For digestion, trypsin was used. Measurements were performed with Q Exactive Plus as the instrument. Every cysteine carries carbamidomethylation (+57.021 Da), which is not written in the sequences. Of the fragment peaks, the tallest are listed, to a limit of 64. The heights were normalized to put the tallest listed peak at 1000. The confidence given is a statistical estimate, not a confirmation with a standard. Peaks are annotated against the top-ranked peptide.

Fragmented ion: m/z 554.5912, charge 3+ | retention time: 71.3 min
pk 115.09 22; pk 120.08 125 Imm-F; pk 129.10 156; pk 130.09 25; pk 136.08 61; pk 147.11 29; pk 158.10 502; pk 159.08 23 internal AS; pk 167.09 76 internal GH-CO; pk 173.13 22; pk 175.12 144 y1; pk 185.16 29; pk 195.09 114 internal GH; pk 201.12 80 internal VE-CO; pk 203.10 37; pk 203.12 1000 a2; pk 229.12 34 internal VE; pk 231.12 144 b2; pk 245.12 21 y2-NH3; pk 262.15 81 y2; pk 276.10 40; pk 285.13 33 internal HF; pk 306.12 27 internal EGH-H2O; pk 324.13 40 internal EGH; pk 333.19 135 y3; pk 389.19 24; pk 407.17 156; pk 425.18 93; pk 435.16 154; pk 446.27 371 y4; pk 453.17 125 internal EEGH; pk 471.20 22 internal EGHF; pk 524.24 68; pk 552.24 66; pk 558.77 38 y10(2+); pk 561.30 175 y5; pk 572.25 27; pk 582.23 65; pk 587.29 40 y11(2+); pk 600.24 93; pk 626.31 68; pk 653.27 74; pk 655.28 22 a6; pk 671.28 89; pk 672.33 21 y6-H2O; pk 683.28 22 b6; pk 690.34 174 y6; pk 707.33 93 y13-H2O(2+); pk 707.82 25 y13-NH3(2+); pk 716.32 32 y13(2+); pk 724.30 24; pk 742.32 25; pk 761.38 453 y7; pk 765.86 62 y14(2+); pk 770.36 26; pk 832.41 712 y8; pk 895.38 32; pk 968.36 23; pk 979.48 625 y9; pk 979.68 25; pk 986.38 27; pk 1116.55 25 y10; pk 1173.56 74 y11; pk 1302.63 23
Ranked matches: {"MVEEGHFAAEDIASR": "high"}
PTMs: none; Formula: C70H108N20O25S; Calculated monoisotopic mass: 1660.7515 Da; Precursor mass error: +0.2 ppm; Bonds covered: 13 of 14; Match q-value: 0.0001; Measured neutral mass: 1660.752 Da